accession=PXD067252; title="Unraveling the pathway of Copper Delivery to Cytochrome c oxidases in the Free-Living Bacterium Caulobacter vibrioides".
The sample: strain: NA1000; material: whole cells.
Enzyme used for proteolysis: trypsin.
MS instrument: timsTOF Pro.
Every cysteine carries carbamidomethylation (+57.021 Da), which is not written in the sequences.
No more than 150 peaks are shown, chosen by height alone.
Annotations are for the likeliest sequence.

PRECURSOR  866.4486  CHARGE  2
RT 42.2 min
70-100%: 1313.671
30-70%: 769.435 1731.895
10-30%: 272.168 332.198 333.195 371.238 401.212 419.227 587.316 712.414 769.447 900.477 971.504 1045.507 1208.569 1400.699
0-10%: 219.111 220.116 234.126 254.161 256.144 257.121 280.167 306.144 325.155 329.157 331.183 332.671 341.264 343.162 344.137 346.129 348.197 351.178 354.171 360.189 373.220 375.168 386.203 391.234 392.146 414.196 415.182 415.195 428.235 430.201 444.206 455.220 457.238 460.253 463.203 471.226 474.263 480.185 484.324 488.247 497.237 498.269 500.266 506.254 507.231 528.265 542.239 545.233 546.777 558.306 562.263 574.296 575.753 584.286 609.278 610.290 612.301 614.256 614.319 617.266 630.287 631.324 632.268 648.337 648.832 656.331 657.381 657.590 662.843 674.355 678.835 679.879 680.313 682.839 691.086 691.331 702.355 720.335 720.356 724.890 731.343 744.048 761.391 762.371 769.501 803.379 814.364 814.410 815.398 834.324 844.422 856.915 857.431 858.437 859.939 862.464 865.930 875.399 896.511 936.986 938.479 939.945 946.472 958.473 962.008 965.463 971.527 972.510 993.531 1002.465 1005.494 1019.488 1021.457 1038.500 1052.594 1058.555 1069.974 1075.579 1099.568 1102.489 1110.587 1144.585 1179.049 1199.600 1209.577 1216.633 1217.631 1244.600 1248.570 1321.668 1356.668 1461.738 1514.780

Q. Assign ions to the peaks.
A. 272.168 (y2 +PR), 371.238 (y3 +V), 484.324 (y4 +L), 712.414 (y6 +PM), 769.435 (y7 +G), 900.477 (y8 +M), 971.527 (y9 +A), 1058.555 (y10 +S), 1216.633 (y12 +AS), 1313.671 (y13 +P), 1400.699 (y14 +S), 219.111 (b2 +AF), 332.198 (b3 +L), 419.227 (b4 +S), 587.316 (b6 +PA), 674.355 (b7 +S), 761.391 (b8 +S), 1248.570 (b13), 254.161 (y2-H2O), 1199.600 (y12-NH3), 648.337 (y13-H2O^2), 401.212 (b4-H2O), 498.269 (b5-H2O), 656.331 (b7-H2O), 814.410 (b9-H2O), 1002.465 (b11-H2O), 391.234 (a4), 857.431 (precursor-H2O^2), 1731.895 (precursor), 343.162 (SPAS internal), 414.196 (PASSA internal)

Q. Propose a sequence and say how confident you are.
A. AFLSPASSAMGPMLVPR, confident

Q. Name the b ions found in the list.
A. b2, b3, b4, b6, b7, b8 and b13.